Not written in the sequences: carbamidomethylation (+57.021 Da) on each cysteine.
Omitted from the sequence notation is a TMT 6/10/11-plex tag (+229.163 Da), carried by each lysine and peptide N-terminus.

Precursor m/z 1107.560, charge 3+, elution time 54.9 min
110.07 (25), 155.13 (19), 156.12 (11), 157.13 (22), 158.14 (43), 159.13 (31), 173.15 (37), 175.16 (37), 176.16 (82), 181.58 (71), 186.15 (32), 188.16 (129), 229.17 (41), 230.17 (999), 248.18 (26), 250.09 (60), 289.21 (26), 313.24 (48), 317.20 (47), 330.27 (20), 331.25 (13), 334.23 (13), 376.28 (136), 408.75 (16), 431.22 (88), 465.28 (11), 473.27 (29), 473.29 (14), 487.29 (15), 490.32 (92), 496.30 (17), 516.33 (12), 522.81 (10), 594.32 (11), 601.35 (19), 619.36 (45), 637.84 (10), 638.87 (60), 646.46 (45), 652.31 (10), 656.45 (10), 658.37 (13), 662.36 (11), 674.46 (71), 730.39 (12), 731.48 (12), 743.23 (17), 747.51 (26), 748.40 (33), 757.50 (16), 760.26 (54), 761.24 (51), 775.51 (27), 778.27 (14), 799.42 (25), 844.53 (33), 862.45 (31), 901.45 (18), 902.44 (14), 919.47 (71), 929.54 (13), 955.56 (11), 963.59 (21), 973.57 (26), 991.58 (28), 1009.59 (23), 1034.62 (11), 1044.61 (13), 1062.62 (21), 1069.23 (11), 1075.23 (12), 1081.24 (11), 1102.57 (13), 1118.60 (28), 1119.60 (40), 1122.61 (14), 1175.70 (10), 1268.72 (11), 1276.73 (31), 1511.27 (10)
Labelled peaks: y1 +K (376.28) | y2 +N (490.32) | y3 +E (619.36) | y4 +E (748.40) | y5 +N (862.45) | y6 +G (919.47) | y7 +K (1276.73) | y7(2+) (638.87) | b1 +S (317.20) | b2 +K (674.46) | b3 +T (775.51) | b5 +SE (991.58) | b5(2+) (496.30) | b6 +A (1062.62) | b7 +L (1175.70) | y2-NH3 (473.29) | y3-H2O (601.35) | y4-H2O (730.39) | y6-H2O (901.45) | y6-NH3 (902.44) | b2-H2O (656.45) | b3-H2O (757.50) | b4-H2O (844.53) | b5-H2O (973.57) | b5-H2O(2+) (487.29) | b6-H2O (1044.61) | b6-H2O(2+) (522.81) | a1 (289.21) | a2 (646.46) | a3 (747.51) | a5 (963.59) | a6 (1034.62) | int KGNE (658.37) | tag ion (230.17)
Ranking:
#1 SKTSEALES(ph)TENNDKGNEENK, favoured, 65%
#2 SKTSEALEST(ph)ENNDKGNEENK, outside chance, 30%
These differ only in where the modification sits.
Protein: U4/U6.U5 small nuclear ribonucleoprotein, putative (PF3D7_0818000, C0H4V5)
Location: 8-28
Observed mass: 3319.658 Da

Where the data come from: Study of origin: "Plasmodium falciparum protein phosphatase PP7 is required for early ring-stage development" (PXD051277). The sample was obtained from Plasmodium falciparum 3D7. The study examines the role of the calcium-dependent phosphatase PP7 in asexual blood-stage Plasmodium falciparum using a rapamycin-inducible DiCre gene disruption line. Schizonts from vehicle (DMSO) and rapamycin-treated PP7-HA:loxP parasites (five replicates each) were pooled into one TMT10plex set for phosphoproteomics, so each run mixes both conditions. Sample conditions: strain: 3D7 DiCre PP7-HA:loxP; material: schizonts (saponin-lysed parasite pellet); medium: RPMI 1640 with Albumax II in human erythrocytes; extract: SMOAC phosphopeptide enrichment, basic reversed-phase fractionation; tmt channels: vehicle (DMSO) vs rapamycin-induced PP7 disruption, 5 each; fraction: fraction 4. Digest: trypsin. The measurements used Orbitrap Eclipse as the mass spectrometer and HCD for fragmentation.